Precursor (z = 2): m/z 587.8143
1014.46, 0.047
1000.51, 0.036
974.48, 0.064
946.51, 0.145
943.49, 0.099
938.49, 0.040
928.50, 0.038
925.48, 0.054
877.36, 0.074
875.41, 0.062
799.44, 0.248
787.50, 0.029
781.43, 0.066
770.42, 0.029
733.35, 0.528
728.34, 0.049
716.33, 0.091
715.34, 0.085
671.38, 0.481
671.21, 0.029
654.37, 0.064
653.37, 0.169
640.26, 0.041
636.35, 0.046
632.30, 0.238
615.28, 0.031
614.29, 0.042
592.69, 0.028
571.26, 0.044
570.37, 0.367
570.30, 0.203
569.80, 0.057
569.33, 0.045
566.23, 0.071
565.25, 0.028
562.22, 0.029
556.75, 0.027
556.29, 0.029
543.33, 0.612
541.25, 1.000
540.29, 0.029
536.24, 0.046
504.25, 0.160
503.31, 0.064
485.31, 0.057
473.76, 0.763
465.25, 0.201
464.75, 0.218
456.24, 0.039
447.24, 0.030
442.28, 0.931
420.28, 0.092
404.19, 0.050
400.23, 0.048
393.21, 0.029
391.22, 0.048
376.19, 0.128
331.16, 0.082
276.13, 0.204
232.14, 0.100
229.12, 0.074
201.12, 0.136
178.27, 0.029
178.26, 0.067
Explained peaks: 201.12 a2; 229.12 b2; 232.14 y2; 276.13 FQ internal; 376.19 b3; 391.22 y7-H2O 2+; 400.23 y7 2+; 404.19 FQQ internal; 442.28 y4; 464.75 y8-H2O 2+; 465.25 y8-NH3 2+; 473.76 y8 2+; 504.25 b4; 543.33 y5; 614.29 b5-H2O; 615.28 b5-NH3; 632.30 b5; 653.37 y6-H2O; 671.38 y6; 715.34 b6-H2O; 716.33 b6-NH3; 733.35 b6; 781.43 y7-H2O; 799.44 y7; 925.48 b8-H2O; 928.50 y8-H2O; 943.49 b8; 946.51 y8; 1000.51 b9
Interpretation: DIFQQTPLGR
Probability: 99%
Molecular formula: C52H83N15O16; Precursor mass error: -0.1 ppm; Share of listed intensity explained: 66%; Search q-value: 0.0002

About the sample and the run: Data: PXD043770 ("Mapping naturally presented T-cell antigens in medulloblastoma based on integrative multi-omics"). The sample comes from Homo sapiens. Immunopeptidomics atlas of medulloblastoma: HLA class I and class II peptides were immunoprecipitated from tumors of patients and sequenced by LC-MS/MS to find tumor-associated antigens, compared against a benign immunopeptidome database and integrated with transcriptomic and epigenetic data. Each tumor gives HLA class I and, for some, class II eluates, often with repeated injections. Conditions of this sample: material: brain tumor tissue; clinical group: medulloblastoma; extract: HLA class I immunoprecipitation (W6/32). Which protease was used? None; the peptides were measured undigested. Data were collected with CID fragmentation on Orbitrap Fusion Lumos.